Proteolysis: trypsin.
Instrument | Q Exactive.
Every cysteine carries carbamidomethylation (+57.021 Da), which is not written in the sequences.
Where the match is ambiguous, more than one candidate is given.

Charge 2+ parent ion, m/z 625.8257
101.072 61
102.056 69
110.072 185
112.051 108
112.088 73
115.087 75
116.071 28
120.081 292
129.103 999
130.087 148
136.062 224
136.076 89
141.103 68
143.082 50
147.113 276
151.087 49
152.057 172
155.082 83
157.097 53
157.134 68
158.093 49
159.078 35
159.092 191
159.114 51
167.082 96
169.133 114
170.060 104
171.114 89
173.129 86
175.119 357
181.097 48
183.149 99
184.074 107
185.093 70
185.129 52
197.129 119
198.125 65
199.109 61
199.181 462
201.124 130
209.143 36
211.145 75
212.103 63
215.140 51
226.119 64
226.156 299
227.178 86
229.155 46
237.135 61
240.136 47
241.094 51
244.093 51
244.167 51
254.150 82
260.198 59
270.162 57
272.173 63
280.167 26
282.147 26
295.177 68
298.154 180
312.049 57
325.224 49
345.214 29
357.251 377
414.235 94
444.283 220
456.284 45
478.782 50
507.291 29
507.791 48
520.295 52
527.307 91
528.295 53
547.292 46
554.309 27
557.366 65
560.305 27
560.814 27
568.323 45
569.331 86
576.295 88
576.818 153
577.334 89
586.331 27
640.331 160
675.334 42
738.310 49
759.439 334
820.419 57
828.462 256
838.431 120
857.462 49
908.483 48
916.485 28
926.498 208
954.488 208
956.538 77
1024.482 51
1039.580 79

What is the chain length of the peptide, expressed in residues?
Its length is 11 residues.

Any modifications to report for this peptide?
Yes, it bears phosphorylation on S3.

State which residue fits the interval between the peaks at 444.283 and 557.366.
For a gap of 113.083, the match is leucine or isoleucine (L/I), with residue mass 113.084.

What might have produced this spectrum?
* IIS(+79.97)GNELSPLK	99%

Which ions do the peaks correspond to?
129.103 y1-18 | 199.181 a2 | 357.251 y3 | 147.113 y1 | 444.283 y4 | 926.498 y9-98 | 130.087 y1-17 | 227.178 b2 | 1039.580 y10-98 | 102.056 immonium E | 557.366 y5 | 260.198 y2 | 520.295 y10-98(2+) | 1024.482 y9 | 857.462 y8

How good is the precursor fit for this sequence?
Theoretical m/z 625.8232; mass error +3.9 ppm.

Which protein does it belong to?
Myosin chain-like-1 protein (mcl-1, Q1K6U1), residues 86 to 96.

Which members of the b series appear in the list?
b2.

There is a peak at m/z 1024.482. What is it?
At m/z 1024.482: y9, corresponding to the last 9 residues (SGNELSPLK), charge 1+.